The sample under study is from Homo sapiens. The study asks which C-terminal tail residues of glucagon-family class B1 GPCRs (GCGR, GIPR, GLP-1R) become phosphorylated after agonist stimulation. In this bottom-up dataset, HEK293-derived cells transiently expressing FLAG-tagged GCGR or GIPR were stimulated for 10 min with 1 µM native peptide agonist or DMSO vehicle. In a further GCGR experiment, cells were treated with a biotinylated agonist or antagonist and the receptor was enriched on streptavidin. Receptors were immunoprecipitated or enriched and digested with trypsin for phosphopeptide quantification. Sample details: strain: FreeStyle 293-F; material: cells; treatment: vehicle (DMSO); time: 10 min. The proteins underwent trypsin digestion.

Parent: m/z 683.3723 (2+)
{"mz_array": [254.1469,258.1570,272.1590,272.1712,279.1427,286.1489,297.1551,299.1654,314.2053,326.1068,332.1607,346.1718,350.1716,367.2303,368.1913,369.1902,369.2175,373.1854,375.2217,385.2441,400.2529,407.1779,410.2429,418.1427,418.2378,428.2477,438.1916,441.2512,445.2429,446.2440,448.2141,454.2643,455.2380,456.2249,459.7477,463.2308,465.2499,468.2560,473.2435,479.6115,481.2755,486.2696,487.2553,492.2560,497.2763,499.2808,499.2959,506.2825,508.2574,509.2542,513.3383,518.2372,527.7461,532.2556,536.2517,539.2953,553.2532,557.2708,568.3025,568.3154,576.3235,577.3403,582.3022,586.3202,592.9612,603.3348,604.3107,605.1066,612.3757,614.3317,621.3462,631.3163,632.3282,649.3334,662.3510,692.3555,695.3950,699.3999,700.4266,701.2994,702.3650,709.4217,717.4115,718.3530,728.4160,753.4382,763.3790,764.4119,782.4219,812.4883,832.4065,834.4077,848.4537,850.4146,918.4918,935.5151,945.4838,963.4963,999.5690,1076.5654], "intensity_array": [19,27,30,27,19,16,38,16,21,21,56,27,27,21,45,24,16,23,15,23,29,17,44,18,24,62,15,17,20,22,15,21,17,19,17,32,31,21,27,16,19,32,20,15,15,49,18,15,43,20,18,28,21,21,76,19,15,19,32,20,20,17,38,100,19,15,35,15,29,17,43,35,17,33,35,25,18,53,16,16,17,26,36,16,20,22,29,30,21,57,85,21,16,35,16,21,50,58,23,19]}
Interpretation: YSVWIGGSILASL
P(correct): 99%
Modifications: none; Molecular formula: C65H100N14O18; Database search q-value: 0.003; Measured neutral mass: 1364.730 Da; Termini: one end was not made by the enzyme
Fragment matches: b8-H2O 832.41, b4 536.25, b9 963.50, y9-H2O 812.49, b3-H2O 332.16, y8-H2O 699.40, b9-H2O 945.48, a4 508.26, y8 717.41, b5-H2O 631.32, b8 850.41, b5 649.33, int. SVWI 486.27, y3-H2O 272.16, b7 763.38, b4-H2O 518.24, b3 350.17, int. SVW 373.19, y4-H2O 385.24, int. SIL 314.21, b10 1076.57